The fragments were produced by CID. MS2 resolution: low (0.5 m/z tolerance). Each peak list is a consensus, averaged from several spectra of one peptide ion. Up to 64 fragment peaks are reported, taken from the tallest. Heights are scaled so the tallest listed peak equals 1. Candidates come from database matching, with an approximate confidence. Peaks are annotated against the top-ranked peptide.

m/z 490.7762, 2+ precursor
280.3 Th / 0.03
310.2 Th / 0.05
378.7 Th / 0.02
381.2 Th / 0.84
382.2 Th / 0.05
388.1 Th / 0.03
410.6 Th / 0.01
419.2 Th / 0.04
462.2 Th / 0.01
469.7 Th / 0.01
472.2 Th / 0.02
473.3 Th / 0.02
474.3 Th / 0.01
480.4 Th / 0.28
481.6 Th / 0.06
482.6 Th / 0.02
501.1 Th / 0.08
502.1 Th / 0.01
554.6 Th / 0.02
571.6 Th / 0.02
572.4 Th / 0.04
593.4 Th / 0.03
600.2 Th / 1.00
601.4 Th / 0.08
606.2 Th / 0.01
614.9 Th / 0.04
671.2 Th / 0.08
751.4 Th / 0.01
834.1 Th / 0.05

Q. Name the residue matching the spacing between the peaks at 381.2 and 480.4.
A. Gap: 99.2 | Match: valine (V) | Residue mass: 99.1

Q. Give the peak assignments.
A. y2 (310.2); y3 (381.2); y4 (480.4); y5 (593.4); b3 (388.1); b4 (501.1); b5 (600.2); b6 (671.2); a4 (473.3); a5 (572.4); y3 13C (382.2); b4 13C (502.1)

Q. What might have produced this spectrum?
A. E(-18.01)LYLVAYK
ID confidence: 0.99